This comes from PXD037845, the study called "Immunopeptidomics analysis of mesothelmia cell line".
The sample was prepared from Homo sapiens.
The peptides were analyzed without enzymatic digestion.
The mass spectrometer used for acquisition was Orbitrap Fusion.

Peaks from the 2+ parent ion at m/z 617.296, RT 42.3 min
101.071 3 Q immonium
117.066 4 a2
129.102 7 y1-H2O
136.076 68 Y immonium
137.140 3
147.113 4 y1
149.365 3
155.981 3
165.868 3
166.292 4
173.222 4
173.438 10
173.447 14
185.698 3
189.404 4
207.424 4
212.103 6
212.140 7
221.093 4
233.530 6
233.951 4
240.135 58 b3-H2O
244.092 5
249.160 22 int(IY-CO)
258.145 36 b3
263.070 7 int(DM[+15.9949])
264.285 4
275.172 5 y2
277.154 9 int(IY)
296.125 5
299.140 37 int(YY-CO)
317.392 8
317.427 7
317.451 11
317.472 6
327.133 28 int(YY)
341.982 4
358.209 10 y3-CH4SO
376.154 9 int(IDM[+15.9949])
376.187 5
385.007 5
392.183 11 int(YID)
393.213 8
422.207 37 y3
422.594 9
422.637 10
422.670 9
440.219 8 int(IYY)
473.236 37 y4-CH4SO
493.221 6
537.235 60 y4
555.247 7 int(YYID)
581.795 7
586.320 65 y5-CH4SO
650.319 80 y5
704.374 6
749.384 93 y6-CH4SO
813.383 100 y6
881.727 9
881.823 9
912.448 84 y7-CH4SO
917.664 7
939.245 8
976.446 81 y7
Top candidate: GSIYYIDM[+15.9949]QK [firm]
Mods: oxidation on M8; Molecular formula: C55H84N12O18S; Calculated mass: 1232.5747 Da; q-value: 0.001; Protein: BTB/POZ domain-containing protein KCTD3 (KCTD3, Q9Y597); Species: Homo sapiens